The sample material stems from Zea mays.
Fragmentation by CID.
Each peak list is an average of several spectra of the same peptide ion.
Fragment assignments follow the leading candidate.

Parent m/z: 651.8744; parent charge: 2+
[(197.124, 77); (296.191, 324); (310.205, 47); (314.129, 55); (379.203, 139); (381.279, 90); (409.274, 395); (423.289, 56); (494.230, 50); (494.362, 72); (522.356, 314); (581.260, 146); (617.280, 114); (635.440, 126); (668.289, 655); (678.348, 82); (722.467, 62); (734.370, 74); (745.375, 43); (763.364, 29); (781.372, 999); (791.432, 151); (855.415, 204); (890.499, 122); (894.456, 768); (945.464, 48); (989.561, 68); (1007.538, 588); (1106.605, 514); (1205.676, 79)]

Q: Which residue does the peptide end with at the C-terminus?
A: Arginine [R].

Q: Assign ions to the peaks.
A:
- 379.203: y3 +GFR
- 494.230: y4 +D
- 581.260: y5 +S
- 668.289: y6 +S
- 781.372: y7 +I
- 894.456: y8 +L
- 1007.538: y9 +L
- 1106.605: y10 +V
- 1205.676: y11 +V
- 197.124: b2 +PV
- 296.191: b3 +V
- 409.274: b4 +L
- 522.356: b5 +L
- 635.440: b6 +I
- 722.467: b7 +S
- 763.364: y7-H2O
- 381.279: a4
- 494.362: a5

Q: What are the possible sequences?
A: PVVLLISSDGFR
Assignment confidence: 0.99